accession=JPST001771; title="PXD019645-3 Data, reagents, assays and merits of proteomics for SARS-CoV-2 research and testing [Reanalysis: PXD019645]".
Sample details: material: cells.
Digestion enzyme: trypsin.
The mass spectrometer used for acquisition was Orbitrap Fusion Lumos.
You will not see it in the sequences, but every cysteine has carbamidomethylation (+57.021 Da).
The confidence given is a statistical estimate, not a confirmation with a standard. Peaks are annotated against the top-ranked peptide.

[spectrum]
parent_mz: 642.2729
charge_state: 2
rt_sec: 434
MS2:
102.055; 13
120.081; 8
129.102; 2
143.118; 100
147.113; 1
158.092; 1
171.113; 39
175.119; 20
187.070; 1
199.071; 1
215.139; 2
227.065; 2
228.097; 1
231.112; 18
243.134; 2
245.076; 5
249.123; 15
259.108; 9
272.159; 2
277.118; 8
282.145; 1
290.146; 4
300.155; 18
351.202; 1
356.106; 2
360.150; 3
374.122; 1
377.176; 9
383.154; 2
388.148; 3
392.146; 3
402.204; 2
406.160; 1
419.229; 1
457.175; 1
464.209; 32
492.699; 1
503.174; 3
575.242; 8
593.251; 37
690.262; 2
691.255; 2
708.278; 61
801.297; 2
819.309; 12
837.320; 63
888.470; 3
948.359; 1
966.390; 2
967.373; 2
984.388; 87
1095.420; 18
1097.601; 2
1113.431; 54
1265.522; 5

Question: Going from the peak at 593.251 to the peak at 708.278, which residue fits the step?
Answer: Peak-to-peak difference 115.027; matches aspartate (D), residue mass 115.027.

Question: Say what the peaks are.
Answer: 175.12: y1 +R, 290.15: y2 +D, 377.18: y3 +S, 464.21: y4 +S, 593.25: y5 +E, 708.28: y6 +D, 837.32: y7 +E, 984.39: y8 +F, 492.70: y8^2, 1113.43: y9 +E, 171.11: b2 +GI, 300.16: b3 +E, 158.09: y1-NH3, 360.15: y3-NH3, 575.24: y5-H2O, 690.26: y6-H2O, 691.26: y6-NH3, 819.31: y7-H2O, 1095.42: y9-H2O, 282.15: b3-H2O, 143.12: a2, 272.16: a3, 215.14: int(IE-CO), 227.07: int(ED-H2O), 243.13: int(IE), 245.08: int(ED), 249.12: int(EF-CO), 259.11: int(EF-H2O), 277.12: int(EF), 356.11: int(EDE-H2O), 374.12: int(EDE), 388.15: int(EFE-H2O), 392.15: int(FED), 406.16: int(EFE), 102.06: immonium E, 120.08: immonium F

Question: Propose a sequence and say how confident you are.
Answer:
  GIEFEDESSDR: confident, 99%

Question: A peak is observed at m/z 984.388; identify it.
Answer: That's y8 at m/z 984.388, in other words the last 8 residues (FEDESSDR), charge 1+.

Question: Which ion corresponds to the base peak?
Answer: m/z 143.118 is labelled a2, which refers to the first 2 residues (GI), charge 1+, minus CO.